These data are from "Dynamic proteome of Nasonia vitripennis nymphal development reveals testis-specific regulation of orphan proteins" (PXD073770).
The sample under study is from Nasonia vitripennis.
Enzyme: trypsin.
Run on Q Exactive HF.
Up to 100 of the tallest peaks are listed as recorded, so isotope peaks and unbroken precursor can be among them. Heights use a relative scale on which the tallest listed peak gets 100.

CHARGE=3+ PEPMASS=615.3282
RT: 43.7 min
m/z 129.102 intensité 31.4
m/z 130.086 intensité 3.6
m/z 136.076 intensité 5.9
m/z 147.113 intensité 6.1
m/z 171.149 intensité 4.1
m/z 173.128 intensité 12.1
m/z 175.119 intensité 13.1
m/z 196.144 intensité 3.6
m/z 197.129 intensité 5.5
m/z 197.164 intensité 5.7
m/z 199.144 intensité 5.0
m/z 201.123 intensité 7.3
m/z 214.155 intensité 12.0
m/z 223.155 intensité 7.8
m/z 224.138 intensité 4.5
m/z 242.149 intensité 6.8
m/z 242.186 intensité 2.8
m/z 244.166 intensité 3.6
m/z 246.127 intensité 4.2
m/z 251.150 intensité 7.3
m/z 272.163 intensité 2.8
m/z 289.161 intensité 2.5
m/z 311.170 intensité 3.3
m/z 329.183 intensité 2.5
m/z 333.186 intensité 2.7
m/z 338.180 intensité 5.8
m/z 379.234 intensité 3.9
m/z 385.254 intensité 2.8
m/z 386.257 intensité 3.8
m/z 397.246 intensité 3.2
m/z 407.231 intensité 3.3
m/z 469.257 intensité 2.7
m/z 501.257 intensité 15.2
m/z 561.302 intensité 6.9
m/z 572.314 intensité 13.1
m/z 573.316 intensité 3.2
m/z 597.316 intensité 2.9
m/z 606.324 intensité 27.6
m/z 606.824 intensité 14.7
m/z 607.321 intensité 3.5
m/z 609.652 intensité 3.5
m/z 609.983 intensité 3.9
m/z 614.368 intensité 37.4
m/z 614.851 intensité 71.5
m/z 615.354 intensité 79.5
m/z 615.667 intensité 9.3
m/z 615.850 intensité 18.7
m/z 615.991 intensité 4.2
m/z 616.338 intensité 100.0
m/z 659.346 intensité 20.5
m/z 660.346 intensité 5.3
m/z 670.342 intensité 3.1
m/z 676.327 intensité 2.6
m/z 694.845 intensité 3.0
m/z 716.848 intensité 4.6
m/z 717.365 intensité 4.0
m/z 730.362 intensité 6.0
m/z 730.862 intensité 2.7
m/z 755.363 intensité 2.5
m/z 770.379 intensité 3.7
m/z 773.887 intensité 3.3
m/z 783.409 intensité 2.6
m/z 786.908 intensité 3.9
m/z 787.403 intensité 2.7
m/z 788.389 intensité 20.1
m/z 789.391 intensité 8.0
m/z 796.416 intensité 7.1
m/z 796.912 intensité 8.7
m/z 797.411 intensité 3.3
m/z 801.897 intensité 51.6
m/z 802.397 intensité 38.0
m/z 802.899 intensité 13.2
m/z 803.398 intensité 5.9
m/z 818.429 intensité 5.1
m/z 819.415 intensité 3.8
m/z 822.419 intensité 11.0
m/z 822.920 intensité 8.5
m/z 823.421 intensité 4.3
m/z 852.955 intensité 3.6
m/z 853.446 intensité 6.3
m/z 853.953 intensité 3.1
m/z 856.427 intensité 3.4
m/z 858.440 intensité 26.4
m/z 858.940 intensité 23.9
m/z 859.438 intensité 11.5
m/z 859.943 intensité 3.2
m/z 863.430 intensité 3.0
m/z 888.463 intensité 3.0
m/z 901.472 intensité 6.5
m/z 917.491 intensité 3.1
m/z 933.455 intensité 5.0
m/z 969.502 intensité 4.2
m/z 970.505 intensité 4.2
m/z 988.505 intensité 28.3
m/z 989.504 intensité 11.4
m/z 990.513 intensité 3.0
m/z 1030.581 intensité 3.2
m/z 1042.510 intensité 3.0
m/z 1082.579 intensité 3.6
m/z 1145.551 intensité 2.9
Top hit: KIGIMRPDGSIDVESAR (99%)
Monoisotopic mass: 1842.9622 Da
Precursor mass error: +0.3 ppm
Matched intensity: 21%
Protein: Putative odorant binding protein 26 (OBP26, G8B1N1)
Protein's organism: Nasonia vitripennis
Precursor neutral mass: 1842.963 Da
Labelled peaks: 175.119 (y1), 242.186 (b2), 333.186 (y3), 561.302 (y5), 609.652 (p-NH3^3+), 609.983 (p-NH3^3+ isotope), 676.327 (y6), 716.848 (y13^2+), 801.897 (y15^2+), 802.397 (y15^2+ isotope), 802.899 (y15^2+ 2nd isotope), 803.398 (y15^2+ 3rd isotope), 858.440 (y16^2+), 858.940 (y16^2+ isotope), 859.438 (y16^2+ 2nd isotope), 859.943 (y16^2+ 3rd isotope), 933.455 (y9), 1145.551 (y11)
Probably mixed in: QLSIESPSVGGR (2+, m/z 615.33): 242.149 (b2), 289.161 (y3), 329.183 (b3), 572.314 (y6), 659.346 (y7), 788.389 (y8), 901.472 (y9), 988.505 (y10)